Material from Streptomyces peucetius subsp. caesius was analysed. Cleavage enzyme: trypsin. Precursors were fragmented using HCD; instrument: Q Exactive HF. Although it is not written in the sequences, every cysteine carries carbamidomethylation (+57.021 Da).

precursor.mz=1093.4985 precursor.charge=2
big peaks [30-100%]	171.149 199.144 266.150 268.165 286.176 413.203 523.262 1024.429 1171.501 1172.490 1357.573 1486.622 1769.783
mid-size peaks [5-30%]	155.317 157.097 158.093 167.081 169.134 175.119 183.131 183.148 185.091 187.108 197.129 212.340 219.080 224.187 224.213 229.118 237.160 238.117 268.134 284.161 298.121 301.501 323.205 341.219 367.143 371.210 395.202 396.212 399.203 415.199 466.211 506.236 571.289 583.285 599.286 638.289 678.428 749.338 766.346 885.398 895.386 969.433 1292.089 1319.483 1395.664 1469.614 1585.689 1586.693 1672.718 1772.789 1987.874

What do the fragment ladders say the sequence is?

Precursor at m/z 1093.4985 and 2+, hence neutral mass 2184.982 Da.

The y series goes from the C-terminus, and its starting value is water plus a proton (19.018):
y1 175.119: +156.101 = R
y3 395.202: +220.083 = a gap consistent with G + Y
y4 523.262: +128.060 = Q
y5 638.289: +115.027 = D
y6 766.346: +128.057 = Q
y7 895.386: +129.040 = E
y8 1024.429: +129.043 = E
y9 1171.501: +147.072 = F
y10 1357.573: +186.072 = W
y11 1486.622: +129.049 = E
y12 1585.689: +99.067 = V
y13 1672.718: +87.029 = S
y14 1769.783: +97.065 = P
End of the y ladder to MH+: 416.21 = an unresolved gap

b ions, from the N-terminus, starting at a proton (1.007):
b2 199.144: +198.137 = perhaps V + V
b3 286.176: +87.032 = S

Joining the ladders at b 286.176 and y 1769.783: 131.04 = M

Combined: [gap 198.137]SMPSVEWFEEQDQ[gap 220.083]R. These steps give only the mass of each gap.

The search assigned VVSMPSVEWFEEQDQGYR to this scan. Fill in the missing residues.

VV accounts for the 198.137 gap (calc. 198.137).
GY accounts for the 220.083 gap (calc. 220.085).
Whole peptide: calculated 2184.979 Da, measured 2184.982.

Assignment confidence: 99%
Annotation:
mz,ion
286.176,b3
1769.783,y14
268.165,b3-H2O
1357.573,y10
523.262,y4
199.144,b2
1486.622,y11
1171.501,y9
413.203,int. PSVE
171.149,a2
1024.429,y8
266.150,int. PSV-H2O
395.202,y3
895.386,y7
766.346,y6
175.119,y1
167.081,int. PS-H2O
638.289,y5
284.161,int. PSV
1672.718,y13
185.091,int. PS
1586.693,y12 isotope
1585.689,y12
187.108,int. VS
583.285,b6-H2O
415.199,int. VEW
885.398,y14^2
157.097,int. PS-CO
399.203,b4-H2O
599.286,int. PSVEW
158.093,y1-NH3
506.236,y4-NH3
229.118,int. VE
219.080,int. SM